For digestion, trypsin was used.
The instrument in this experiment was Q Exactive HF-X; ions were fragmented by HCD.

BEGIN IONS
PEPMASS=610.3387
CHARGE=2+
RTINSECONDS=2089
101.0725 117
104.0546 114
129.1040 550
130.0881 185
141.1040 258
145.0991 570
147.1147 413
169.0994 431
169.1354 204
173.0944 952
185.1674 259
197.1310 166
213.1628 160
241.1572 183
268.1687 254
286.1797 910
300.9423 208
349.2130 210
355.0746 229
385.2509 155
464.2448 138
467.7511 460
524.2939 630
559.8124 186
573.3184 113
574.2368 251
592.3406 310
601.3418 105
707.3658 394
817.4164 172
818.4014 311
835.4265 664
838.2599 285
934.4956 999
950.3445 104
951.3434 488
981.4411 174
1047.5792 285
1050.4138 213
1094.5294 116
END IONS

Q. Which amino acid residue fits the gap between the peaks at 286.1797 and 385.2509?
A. Gap: 99.0712 | Match: valine (V) | Residue mass: 99.0684

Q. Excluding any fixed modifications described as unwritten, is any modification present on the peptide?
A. Modifications to report: none.

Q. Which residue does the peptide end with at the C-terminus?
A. K (lysine).

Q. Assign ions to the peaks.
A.
| m/z | ion |
|---|---|
| 147.11 | y1 +K |
| 349.21 | y3 +TT |
| 464.24 | y4 +D |
| 592.34 | y5 +K |
| 707.37 | y6 +D |
| 835.43 | y7 +Q |
| 934.50 | y8 +V |
| 467.75 | y8 2+ |
| 1047.58 | y9 +I |
| 524.29 | y9 2+ |
| 559.81 | y10 2+ +A |
| 173.09 | b2 +TA |
| 286.18 | b3 +I |
| 385.25 | b4 +V |
| 129.10 | y1-H2O |
| 130.09 | y1-NH3 |
| 817.42 | y7-H2O |
| 818.40 | y7-NH3 |
| 268.17 | b3-H2O |
| 145.10 | a2 |
| 185.17 | internal IV-CO |
| 213.16 | internal IV |
| 101.07 | Q immonium |

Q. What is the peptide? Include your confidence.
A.
#1 TAIVQDKDTTK 99%

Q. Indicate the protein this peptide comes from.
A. Cyclic-di-AMP receptor (KII88_08770, A0AB35G1D3, Leuconostoc gelidum), residues 5 to 15; number of other genes with the same peptide: 1.

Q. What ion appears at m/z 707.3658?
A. The peak at m/z 707.3658 belongs to y6, i.e. the last 6 residues (DKDTTK), charge 1+.